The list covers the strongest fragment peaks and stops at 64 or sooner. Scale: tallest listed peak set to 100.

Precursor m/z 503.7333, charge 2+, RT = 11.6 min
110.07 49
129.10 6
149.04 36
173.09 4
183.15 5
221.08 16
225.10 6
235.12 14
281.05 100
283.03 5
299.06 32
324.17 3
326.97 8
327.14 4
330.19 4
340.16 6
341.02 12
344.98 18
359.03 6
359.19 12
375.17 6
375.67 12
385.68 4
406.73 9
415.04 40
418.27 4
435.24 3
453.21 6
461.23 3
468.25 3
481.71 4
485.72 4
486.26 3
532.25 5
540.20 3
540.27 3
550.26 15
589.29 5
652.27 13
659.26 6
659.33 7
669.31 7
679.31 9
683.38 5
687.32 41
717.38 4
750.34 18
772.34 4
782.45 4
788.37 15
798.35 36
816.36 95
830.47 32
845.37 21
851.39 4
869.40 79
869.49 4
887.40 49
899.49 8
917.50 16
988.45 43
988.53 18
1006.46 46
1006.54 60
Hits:
1) HPISDHEAT	0.50
2) HPLSDHEAT	0.50
The sequence fits with Ile and with Leu.
Observed mass: 1005.452 Da
Marked peaks, assuming the first:
816.36: b7
869.40: y8
887.40: b8
110.07: imm. H
1006.46: p
687.32: b6
798.35: b7-H2O
788.37: a7
550.26: b5
235.12: b2
679.31: PISDHE internal
659.33: a6
669.31: b6-H2O
659.26: y6
453.21: ISDH internal
532.25: b5-H2O
772.34: y7
173.09: y2-H2O
330.19: b3-H2O
851.39: y8-H2O
435.24: b4
Probably co-isolated: HSVHQKLSA (2+), giving b2 225.10, b3 324.17, y4 418.27, b4 461.23, b5 589.29, y6 683.38, b6 717.38, y7 782.45, b7 830.47, y8 869.49, b8 917.50

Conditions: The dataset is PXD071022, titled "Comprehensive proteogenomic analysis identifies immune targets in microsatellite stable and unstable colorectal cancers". Sampled organism(s): Homo sapiens. Sample details: material: primary tumor tissue (colon); clinical group: colorectal adenocarcinoma; extract: HLA class I peptides (W6/32 immunoprecipitation). Undigested sample; no protease applied. The mass spectrometer used for acquisition was Orbitrap Ascend.